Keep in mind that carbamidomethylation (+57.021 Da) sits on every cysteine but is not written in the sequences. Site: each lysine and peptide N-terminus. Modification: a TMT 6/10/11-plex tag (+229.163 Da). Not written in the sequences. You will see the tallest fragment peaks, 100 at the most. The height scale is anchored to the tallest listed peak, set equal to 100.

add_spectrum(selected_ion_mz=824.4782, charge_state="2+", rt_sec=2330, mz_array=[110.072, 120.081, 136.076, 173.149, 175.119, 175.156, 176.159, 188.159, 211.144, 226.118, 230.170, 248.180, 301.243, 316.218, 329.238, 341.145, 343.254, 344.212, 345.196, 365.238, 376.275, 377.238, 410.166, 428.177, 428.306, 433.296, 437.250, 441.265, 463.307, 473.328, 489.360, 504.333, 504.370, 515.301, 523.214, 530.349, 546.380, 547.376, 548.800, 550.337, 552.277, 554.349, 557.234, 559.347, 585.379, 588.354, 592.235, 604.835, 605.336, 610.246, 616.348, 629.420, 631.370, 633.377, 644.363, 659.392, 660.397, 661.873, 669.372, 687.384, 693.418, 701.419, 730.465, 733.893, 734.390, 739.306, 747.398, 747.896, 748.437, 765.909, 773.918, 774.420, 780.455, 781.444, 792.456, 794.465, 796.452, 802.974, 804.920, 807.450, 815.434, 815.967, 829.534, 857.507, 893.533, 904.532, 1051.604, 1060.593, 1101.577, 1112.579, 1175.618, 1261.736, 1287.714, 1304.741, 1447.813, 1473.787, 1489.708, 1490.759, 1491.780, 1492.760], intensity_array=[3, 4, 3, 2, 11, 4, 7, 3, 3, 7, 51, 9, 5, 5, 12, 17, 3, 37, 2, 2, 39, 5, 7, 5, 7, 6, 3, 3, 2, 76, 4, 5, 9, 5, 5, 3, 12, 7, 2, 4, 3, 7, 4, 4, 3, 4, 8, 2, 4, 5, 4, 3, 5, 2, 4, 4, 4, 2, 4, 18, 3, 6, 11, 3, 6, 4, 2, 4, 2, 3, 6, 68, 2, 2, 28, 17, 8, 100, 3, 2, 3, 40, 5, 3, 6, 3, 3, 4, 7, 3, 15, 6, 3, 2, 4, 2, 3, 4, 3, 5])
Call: VVMTTALDDPK
Probability correct: 95%
Next best: none
Modifications: only the fixed ones | Molecular formula: C67[13C]8H128N14[15N]2O22S | Error: +6.0 ppm | Bonds covered: 7 of 10 | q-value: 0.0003 | Protein's organism: Oceanidesulfovibrio marinus | Observed mass: 1646.942 Da
Explained peaks: 230.170 tag ion | 301.243 a1 | 329.238 b1 | 376.275 y1 | 428.306 b2 | 473.328 y2 | 559.347 b3 | 588.354 y3 | 660.397 b4 | 815.967 parent-NH3 2+ | 1060.593 b8 | 1175.618 b9

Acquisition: In terms of species, the sample is from Oceanidesulfovibrio marinus. Experimental condition: run type: fraction series; strain: CS1; material: cells. Protease: trypsin. Instrument and fragmentation method: Q Exactive Plus, HCD.